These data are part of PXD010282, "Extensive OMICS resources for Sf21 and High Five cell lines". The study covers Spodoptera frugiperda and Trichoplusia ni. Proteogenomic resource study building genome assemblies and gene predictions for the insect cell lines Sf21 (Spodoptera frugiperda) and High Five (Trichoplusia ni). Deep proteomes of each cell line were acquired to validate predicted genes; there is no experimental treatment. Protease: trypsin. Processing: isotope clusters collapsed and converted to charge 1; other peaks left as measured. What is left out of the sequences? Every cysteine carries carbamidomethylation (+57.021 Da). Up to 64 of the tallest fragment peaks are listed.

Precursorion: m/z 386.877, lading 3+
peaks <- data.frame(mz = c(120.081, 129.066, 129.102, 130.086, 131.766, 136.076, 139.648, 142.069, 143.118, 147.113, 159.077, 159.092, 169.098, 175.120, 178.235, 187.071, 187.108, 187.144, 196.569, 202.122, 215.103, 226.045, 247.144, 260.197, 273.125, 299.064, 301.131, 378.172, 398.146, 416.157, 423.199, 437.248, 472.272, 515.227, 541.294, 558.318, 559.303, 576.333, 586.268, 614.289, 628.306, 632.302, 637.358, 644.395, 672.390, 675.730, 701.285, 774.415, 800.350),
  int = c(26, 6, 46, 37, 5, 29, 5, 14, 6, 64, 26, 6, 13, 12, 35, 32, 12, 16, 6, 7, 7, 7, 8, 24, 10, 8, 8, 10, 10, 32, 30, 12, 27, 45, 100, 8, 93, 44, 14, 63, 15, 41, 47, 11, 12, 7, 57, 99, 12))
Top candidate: VDAVHYDVLK (confidence 0.99)
Mods: none
Monoisotopic mass: 1157.6081 Da
Taxon: Trichoplusia ni
Observed mass: 1157.609 Da
Ions assigned: 774.415 y6; 147.113 y1; 637.358 y5; 129.102 y1-H2O; 515.227 internal-VHYD; 130.086 y1-NH3; 416.157 internal-HYD; 423.199 internal-DAVH; 136.076 imm(Y); 260.197 y2; 187.108 a2; 437.248 y7++; 215.103 b2